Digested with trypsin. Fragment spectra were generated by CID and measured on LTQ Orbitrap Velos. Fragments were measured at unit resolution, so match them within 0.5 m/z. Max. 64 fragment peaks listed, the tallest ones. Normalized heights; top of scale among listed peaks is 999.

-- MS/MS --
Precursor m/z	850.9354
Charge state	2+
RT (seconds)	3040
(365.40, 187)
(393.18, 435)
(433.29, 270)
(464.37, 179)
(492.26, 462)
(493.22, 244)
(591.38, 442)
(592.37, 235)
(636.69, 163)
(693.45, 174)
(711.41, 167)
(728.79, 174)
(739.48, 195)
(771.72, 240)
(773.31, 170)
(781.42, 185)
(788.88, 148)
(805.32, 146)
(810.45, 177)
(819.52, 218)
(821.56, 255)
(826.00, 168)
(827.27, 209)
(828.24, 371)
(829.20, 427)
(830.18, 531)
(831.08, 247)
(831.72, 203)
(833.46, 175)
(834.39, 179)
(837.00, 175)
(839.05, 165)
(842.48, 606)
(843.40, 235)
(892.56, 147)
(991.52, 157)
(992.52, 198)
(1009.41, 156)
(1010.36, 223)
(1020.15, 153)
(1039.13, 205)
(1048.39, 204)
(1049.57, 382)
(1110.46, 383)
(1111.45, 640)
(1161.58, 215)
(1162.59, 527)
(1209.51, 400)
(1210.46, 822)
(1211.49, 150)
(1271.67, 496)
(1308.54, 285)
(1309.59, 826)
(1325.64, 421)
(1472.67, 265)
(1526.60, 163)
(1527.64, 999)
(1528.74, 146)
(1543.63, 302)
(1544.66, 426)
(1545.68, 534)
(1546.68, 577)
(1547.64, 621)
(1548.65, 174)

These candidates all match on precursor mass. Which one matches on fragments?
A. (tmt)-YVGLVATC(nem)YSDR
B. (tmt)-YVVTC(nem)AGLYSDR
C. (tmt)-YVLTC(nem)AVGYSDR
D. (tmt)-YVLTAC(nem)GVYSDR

Candidate B. Matches (b and y ions) = 7 for A, 12 for B, 6 for C and 6 for D.

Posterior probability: 99%
Fragment matches: y7 = 781.42; y8 = 1009.41; y9 = 1110.46; y10 = 1209.51; y11 = 1308.54; b1 = 393.18; b2 = 492.26; b3 = 591.38; b6 = 991.52; b7 = 1048.39; b8 = 1161.58; b11 = 1526.60; a2 = 464.37